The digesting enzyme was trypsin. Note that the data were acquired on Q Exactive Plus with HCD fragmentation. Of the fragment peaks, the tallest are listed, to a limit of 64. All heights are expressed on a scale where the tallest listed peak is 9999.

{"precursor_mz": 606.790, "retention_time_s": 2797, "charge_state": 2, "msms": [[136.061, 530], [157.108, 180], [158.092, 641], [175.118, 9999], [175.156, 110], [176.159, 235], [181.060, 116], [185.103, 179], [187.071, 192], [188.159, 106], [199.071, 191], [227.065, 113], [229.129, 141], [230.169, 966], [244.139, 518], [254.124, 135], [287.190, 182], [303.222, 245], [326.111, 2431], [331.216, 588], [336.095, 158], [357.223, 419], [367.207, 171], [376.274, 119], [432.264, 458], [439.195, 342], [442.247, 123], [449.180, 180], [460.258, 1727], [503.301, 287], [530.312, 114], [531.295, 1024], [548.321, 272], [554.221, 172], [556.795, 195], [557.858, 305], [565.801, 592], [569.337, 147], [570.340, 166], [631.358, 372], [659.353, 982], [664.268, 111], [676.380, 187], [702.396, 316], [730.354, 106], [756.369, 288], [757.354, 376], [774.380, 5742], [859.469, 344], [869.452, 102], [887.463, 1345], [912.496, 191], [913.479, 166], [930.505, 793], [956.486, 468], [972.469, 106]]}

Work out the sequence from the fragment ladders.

The neutral mass calculated from the precursor m/z 606.790 and charge 2+ is 1211.565 Da.

y ions: C-terminus first, starting mass water plus a proton (19.018):
y1 175.118: +156.100 = R
y2 326.111: +150.993 = C(+47.98)
y3 439.195: +113.084 = L/I
y4 554.221: +115.026 = D
Subtracting the last y ion from MH+: 658.35 = an open gap

b series, read from the N-terminus, beginning at a proton (1.007):
b1 331.216: +330.209 = T with the terminal +229.16
b2 460.258: +129.042 = E
b3 531.295: +71.037 = A
b4 659.353: +128.058 = Q
b5 774.380: +115.027 = D
b6 887.463: +113.083 = L/I
What remains between the final b ion and the whole peptide (MH+, less water)? 307.10 = a gap that may be C(+57.02) + F (this step gives no order)

matched_peptide = [+229.1629]-TEAQDLC[+47.9847]R; calculated_mass = 1211.566 Da. The mass differences alone cannot distinguish L from I.

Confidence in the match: very likely
Ion assignments:
| m/z | ion |
|---|---|
| 175.118 | y(1) |
| 774.380 | b(5) |
| 326.111 | y(2) |
| 460.258 | b(2) |
| 887.463 | b(6) |
| 531.295 | b(3) |
| 659.353 | b(4) |
| 230.169 | whole tag |
| 158.092 | y(1)-17 |
| 331.216 | b(1) |
| 432.264 | a(2) |
| 757.354 | b(5)-17 |
| 631.358 | a(4) |
| 859.469 | a(6) |
| 439.195 | y(3) |
| 756.369 | b(5)-18 |
| 503.301 | a(3) |
| 303.222 | a(1) |
| 157.108 | y(1)-18 |
| 554.221 | y(4) |
| 442.247 | b(2)-18 |
| 664.268 | y(5)-18 |
| 869.452 | b(6)-18 |